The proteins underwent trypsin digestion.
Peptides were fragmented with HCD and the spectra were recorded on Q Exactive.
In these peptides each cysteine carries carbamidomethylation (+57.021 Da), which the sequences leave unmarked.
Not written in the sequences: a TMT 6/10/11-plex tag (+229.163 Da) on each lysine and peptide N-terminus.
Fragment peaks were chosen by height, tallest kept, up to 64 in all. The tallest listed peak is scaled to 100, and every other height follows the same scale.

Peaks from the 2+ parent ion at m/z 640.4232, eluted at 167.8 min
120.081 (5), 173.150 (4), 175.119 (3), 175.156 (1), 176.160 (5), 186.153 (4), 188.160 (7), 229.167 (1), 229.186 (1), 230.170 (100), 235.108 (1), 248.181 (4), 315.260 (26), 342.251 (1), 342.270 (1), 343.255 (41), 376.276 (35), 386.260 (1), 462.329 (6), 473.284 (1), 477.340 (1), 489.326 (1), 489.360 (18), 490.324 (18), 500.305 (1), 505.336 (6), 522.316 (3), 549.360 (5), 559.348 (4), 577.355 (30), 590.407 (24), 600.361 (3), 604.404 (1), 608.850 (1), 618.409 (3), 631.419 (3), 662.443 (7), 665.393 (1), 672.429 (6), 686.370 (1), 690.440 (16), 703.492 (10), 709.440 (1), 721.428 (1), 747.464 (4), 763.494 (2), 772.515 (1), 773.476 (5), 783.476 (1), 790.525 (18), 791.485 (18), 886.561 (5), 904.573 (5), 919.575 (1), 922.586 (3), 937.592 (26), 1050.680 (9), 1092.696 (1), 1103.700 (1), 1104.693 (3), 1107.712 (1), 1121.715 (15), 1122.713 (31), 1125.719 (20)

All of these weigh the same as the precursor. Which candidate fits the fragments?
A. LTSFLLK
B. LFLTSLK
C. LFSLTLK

LFSLTLK, listed as C.

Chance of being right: 0.85
Next best: LFSITLK 0.05; LFSLTIK 0.05
Peak assignments for the leading candidate: 120.08 = imm F, 230.17 = cleaved tag, 235.11 = int(FS), 315.26 = a1, 343.26 = b1, 376.28 = y1, 462.33 = a2, 489.36 = y2, 490.32 = b2, 549.36 = a3, 559.35 = b3-H2O, 577.36 = b3, 590.41 = y3, 631.42 = prec-H2O++, 662.44 = a4, 672.43 = b4-H2O, 690.44 = b4, 703.49 = y4, 763.49 = a5, 772.52 = y5-H2O, 773.48 = b5-H2O, 790.53 = y5, 791.49 = b5, 886.56 = b6-H2O, 904.57 = b6, 919.58 = y6-H2O, 937.59 = y6